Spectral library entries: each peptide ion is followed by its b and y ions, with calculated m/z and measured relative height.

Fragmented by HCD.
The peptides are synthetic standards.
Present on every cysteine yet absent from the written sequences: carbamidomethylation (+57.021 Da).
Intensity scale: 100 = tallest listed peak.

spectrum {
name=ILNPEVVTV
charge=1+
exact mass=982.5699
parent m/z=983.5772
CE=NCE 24
m/z | Relative intensity (%) | annotation
:--- | :--- | :---
341.218 | 10 | b3+
567.314 | 23 | b5+
643.366 | 64 | y6+
666.382 | 79 | b6+
757.409 | 12 | y7+
765.451 | 100 | b7+
866.498 | 30 | b8+
}

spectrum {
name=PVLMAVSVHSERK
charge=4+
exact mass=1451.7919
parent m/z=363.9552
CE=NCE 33
m/z | Relative intensity (%) | annotation
:--- | :--- | :---
147.113 | 13 | y1+
197.128 | 90 | b2+
303.214 | 8 | y2+
310.213 | 100 | b3+
328.677 | 89 | y5++
378.212 | 11 | y6++
421.728 | 45 | y7++
432.257 | 4 | y3+
441.253 | 16 | b4+
471.262 | 12 | y8++
506.780 | 4 | y9++
512.290 | 10 | b5+
519.289 | 60 | y4+
656.347 | 48 | y5+
755.416 | 7 | y6+
842.448 | 12 | y7+
}

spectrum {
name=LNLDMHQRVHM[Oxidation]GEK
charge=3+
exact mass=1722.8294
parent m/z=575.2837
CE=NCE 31
m/z | Relative intensity (%) | annotation
:--- | :--- | :---
147.113 | 13 | y1+
228.134 | 73 | b2+
276.155 | 4 | y2+
333.177 | 9 | y3+
341.218 | 4 | b3+
436.724 | 3 | y7++
456.245 | 3 | b4+
480.212 | 9 | y4+
500.753 | 8 | y8++
554.290 | 9 | b9++
569.283 | 24 | y9++
617.271 | 7 | y5+
622.819 | 1 | b10++
634.803 | 44 | y10++
692.316 | 64 | y11++
696.337 | 1 | b11++
716.340 | 4 | y6+
724.345 | 4 | b6+
748.858 | 100 | y12++
789.369 | 5 | b13++
805.880 | 79 | y13++
872.441 | 3 | y7+
1000.499 | 4 | y8+
1137.558 | 1 | y9+
}

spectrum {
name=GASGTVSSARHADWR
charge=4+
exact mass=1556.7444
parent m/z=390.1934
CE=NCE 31
m/z | Relative intensity (%) | annotation
:--- | :--- | :---
129.066 | 15 | b2+
175.119 | 11 | y1+
361.198 | 100 | y2+
362.513 | 3 | y9+++
429.218 | 1 | y11+++
456.233 | 5 | y7++
476.225 | 3 | y3+
499.749 | 9 | y8++
543.265 | 51 | y9++
547.262 | 2 | y4+
592.800 | 18 | y10++
643.323 | 6 | y11++
671.834 | 4 | y12++
684.321 | 4 | y5+
}

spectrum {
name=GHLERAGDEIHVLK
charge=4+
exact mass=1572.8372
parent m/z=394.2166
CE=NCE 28
m/z | Relative intensity (%) | annotation
:--- | :--- | :---
147.113 | 40 | y1+
195.088 | 100 | b2+
248.666 | 49 | y4++
260.197 | 27 | y2+
297.161 | 4 | b5++
305.208 | 36 | y5++
308.172 | 13 | b3+
359.265 | 36 | y3+
369.729 | 2 | y6++
379.884 | 4 | y10+++
405.867 | 49 | b11+++
418.704 | 33 | b8++
422.898 | 20 | y11+++
437.214 | 2 | b4+
438.890 | 9 | b12+++
455.753 | 2 | y8++
460.593 | 89 | y12+++
476.585 | 2 | b13+++
483.225 | 84 | b9++
496.324 | 33 | y4+
506.279 | 4 | y13+++
539.767 | 27 | b10++
569.322 | 2 | y10++
608.297 | 27 | b11++
609.408 | 2 | y5+
633.844 | 9 | y11++
836.401 | 4 | b8+
965.444 | 18 | b9+
1078.528 | 11 | b10+
}

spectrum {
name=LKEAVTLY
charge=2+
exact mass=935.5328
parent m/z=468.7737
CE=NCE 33
m/z | Relative intensity (%) | annotation
:--- | :--- | :---
182.081 | 100 | y1+
242.186 | 8 | b2+
295.165 | 15 | y2+
321.695 | 2 | b6++
371.229 | 9 | b3+
442.266 | 7 | b4+
541.334 | 11 | b5+
642.382 | 23 | b6+
755.466 | 7 | b7+
823.456 | 3 | y7+
}

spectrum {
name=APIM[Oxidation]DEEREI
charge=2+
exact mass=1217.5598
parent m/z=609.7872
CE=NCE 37
m/z | Relative intensity (%) | annotation
:--- | :--- | :---
132.102 | 4 | y1+
169.097 | 75 | b2+
282.181 | 11 | b3+
417.246 | 21 | y3+
429.217 | 4 | b4+
469.200 | 6 | y7++
525.742 | 2 | y8++
544.244 | 6 | b5+
546.288 | 45 | y4+
574.269 | 34 | y9++
675.331 | 68 | y5+
790.358 | 83 | y6+
937.393 | 100 | y7+
1050.477 | 40 | y8+
}

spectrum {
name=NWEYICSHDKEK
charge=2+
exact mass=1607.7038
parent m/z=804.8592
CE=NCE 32
m/z | Relative intensity (%) | annotation
:--- | :--- | :---
147.113 | 22 | y1+
276.155 | 11 | y2+
301.130 | 100 | b2+
404.250 | 18 | y3+
430.172 | 75 | b3+
519.277 | 14 | y4+
590.277 | 16 | y9++
593.235 | 16 | b4+
656.336 | 9 | y5+
743.368 | 31 | y6+
747.838 | 30 | y11++
903.399 | 61 | y7+
1016.483 | 53 | y8+
1179.546 | 78 | y9+
1308.589 | 58 | y10+
}

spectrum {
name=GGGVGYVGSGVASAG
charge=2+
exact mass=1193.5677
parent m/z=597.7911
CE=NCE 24
m/z | Relative intensity (%) | annotation
:--- | :--- | :---
115.050 | 2 | b2+
136.074 | 23 | imm(Y)
147.076 | 79 | y2+
172.072 | 7 | b3+
234.108 | 52 | y3+
271.140 | 47 | b4+
305.146 | 36 | y4+
328.162 | 17 | b5+
404.214 | 15 | y5+
461.235 | 14 | y6+
491.225 | 100 | b6+
548.267 | 12 | y7+
590.293 | 68 | b7+
605.289 | 80 | y8+
647.315 | 11 | b8+
704.357 | 81 | y9+
734.347 | 13 | b9+
791.368 | 14 | b10+
867.421 | 8 | y10+
890.437 | 35 | b11+
924.442 | 10 | y11+
961.474 | 36 | b12+
1048.506 | 36 | b13+
}

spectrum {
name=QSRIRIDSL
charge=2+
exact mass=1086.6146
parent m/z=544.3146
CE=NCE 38
m/z | Relative intensity (%) | annotation
:--- | :--- | :---
132.102 | 12 | y1+
216.098 | 2 | b2+
219.134 | 14 | y2+
321.196 | 18 | b5++
334.161 | 2 | y3+
372.199 | 5 | b3+
377.738 | 2 | b6++
435.251 | 100 | b7++
478.767 | 28 | b8++
480.285 | 3 | y8++
485.283 | 2 | b4+
603.346 | 8 | y5+
716.430 | 10 | y6+
}